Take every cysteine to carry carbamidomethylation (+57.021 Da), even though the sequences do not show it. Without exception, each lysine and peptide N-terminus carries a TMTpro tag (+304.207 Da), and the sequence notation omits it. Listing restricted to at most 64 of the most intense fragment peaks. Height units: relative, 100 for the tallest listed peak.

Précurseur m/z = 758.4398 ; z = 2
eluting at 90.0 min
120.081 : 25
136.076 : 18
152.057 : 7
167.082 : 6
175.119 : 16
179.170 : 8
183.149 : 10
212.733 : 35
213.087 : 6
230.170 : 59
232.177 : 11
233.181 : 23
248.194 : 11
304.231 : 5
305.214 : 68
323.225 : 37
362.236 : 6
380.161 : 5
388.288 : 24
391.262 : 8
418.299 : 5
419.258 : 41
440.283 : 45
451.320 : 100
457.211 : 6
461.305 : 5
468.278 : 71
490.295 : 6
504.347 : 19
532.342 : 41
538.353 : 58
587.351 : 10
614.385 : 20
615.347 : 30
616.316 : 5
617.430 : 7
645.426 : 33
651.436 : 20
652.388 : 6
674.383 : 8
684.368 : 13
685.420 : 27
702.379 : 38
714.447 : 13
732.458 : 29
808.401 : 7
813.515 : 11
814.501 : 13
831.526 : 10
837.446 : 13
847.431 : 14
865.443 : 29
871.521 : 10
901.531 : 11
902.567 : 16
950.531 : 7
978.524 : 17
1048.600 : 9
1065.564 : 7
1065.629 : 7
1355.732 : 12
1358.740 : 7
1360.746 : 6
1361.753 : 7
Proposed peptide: YFSYLSK - almost certain, 99%
Molecular formula: C61[13C]14H112N10[15N]4O18; From protein: RNA polymerase-associated protein CTR9 homolog (Ctr9, Q62018); Location: 792-798; Neutral mass: 1514.865 Da
Interpreted peaks:
- immonium F, 120.081
- immonium Y, 136.076
- whole tag, 305.214
- a1, 440.283
- y1, 451.320
- b1, 468.278
- y2, 538.353
- a2, 587.351
- b2, 615.347
- y3, 651.436
- a3, 674.383
- b3-H2O, 684.368
- b3, 702.379
- y4, 814.501
- a4, 837.446
- b4-H2O, 847.431
- b4, 865.443
- y5, 901.531
- a5, 950.531
- b5, 978.524
- y6, 1048.600
- b6, 1065.564

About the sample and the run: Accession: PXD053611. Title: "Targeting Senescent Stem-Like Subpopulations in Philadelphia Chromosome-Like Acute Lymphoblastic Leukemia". Material from Mus musculus was analysed. The study looks for mechanisms of therapeutic escape in CRLF2-rearranged Ph-like acute lymphoblastic leukemia patient-derived xenografts treated in vivo with the JAK inhibitor ruxolitinib. Leukemia cells harvested at five treatment timepoints from two xenograft models were combined in one TMT16 phosphoproteomics pool. The pool was fractionated, and each run is one fraction. Experimental condition: run type: fraction series; material: leukemia cells from xenograft; health: CRLF2-rearranged Ph-like B-cell acute lymphoblastic leukemia; treatment: ruxolitinib in vivo; extract: TiO2 phosphopeptide enrichment; mixed channels: ruxolitinib 0, 3, 7, 28, 56 days in two xenograft models; fraction: 16. The peptides result from digestion with trypsin. Measured on Q Exactive HF (HCD).